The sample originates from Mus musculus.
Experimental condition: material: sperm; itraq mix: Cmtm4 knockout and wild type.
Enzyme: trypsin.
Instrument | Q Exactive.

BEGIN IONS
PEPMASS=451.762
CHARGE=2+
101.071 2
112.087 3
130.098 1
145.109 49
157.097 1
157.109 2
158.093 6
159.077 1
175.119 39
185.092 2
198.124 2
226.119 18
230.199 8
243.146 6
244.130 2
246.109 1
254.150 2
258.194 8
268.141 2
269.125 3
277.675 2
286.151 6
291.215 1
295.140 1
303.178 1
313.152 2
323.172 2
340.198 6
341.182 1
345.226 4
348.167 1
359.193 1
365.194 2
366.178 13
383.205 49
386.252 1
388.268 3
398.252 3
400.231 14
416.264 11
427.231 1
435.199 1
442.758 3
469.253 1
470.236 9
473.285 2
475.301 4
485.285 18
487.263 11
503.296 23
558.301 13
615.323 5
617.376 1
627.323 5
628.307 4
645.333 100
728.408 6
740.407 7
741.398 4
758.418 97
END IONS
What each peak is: 645.333 [y6], 383.205 [y3-NH3], 145.109 [tag ion], 175.119 [y1], 503.296 [b4], 226.119 [internal PQ], 485.285 [b4-H2O], 400.231 [y3], 558.301 [y5], 416.264 [b3], 487.263 [y4], 470.236 [y4-NH3], 258.194 [b1], 230.199 [a1], 158.093 [y1-NH3], 286.151 [y2-NH3], 728.408 [b6], 627.323 [y6-H2O], 345.226 [b2], 475.301 [a4], 628.307 [y6-NH3], 388.268 [a3], 442.758 [parent-H2O²⁺], 398.252 [b3-H2O], 112.087 [immonium R-NH3], 198.124 [internal PQ-CO], 323.172 [y6²⁺], 157.109 [y1-H2O], 185.092 [internal SP], 313.152 [internal SPQ], 101.071 [immonium Q], 246.109 [internal SAS], 303.178 [y2], 469.253 [y4-H2O], 157.097 [internal SP-CO], 295.140 [internal SPQ-H2O], 159.077 [internal SA]
Rank 1: [iTRAQ4plex]-ISASPQR
Posterior probability: 99%
Molecular formula: C35[13C]3H67N12[15N]O12; Explained intensity: 73%; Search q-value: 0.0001; Observed mass: 901.509 Da; Order taken from the database: none